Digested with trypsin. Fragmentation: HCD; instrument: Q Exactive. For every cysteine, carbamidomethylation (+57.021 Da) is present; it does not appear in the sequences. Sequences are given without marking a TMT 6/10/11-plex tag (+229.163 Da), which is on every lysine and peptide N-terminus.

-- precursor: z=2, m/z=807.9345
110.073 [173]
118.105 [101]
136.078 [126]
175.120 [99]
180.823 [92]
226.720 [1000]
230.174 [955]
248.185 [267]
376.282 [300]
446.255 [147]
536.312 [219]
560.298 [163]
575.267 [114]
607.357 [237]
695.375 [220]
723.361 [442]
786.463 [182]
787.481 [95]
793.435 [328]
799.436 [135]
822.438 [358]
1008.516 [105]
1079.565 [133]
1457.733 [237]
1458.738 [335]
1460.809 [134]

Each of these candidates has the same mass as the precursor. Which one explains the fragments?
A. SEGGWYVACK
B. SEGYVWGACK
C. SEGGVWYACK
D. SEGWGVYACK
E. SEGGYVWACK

(E)
Counting the matched b and y ions gives 7 for A, 6 for B, 7 for C, 6 for D and 10 for E.

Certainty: high
Peak annotations:
* 136.078 = Y immonium
* 230.174 = cleaved tag
* 376.282 = y1
* 446.255 = b2
* 536.312 = y2
* 560.298 = b4
* 607.357 = y3
* 695.375 = a5
* 723.361 = b5
* 793.435 = y4
* 799.436 = p-NH3 2+
* 822.438 = b6
* 1008.516 = b7
* 1079.565 = b8